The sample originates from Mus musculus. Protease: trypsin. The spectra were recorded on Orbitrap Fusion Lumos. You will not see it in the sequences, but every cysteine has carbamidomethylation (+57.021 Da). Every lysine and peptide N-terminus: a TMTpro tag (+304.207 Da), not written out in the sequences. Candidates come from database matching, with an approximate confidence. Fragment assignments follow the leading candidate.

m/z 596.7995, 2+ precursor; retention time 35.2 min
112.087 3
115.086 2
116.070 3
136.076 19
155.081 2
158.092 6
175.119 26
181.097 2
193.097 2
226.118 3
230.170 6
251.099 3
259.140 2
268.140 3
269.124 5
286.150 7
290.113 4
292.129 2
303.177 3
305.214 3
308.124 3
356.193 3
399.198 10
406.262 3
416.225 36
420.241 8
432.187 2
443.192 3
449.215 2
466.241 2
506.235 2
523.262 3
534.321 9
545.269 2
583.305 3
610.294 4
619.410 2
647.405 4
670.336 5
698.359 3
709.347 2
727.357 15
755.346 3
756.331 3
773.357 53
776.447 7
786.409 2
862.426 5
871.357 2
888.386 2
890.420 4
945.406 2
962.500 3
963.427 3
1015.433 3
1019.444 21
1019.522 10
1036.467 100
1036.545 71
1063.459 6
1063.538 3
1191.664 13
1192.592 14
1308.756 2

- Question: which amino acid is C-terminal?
  Residue: arginine (R).

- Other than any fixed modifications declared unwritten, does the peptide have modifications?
  None to report.

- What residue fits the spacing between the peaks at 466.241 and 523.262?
  The residue matching the gap of 57.021 is glycine (G), residue mass 57.021.

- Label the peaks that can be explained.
  y1 +R 175.12
y2 +Q 303.18
y3 +Y 466.24
y4 +G 523.26
y5 +S 610.29
y6 +Y 773.36
b1 +D 420.24
b2 +Y 583.31
b3 +S 670.34
b4 +G 727.36
b5 +Y 890.42
y1-NH3 158.09
y2-NH3 286.15
y3-NH3 449.22
y4-NH3 506.24
y6-H2O 755.35
y6-NH3 756.33
b4-H2O 709.35
a5 862.43
p 1192.59
int. YSG-H2O 290.11
int. YSG 308.12
imm R-NH3 112.09
imm Y 136.08
tag ion 305.21

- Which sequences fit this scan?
  DYSGYQR 99%

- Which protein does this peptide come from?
  Caprin-1 (Caprin1, Q60865), residues 659 to 665.

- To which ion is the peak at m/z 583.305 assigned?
  The signal at m/z 583.305 corresponds to b2, namely the first 2 residues (DY), charge 1+.

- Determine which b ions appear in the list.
  b1, b2, b3, b4 and b5.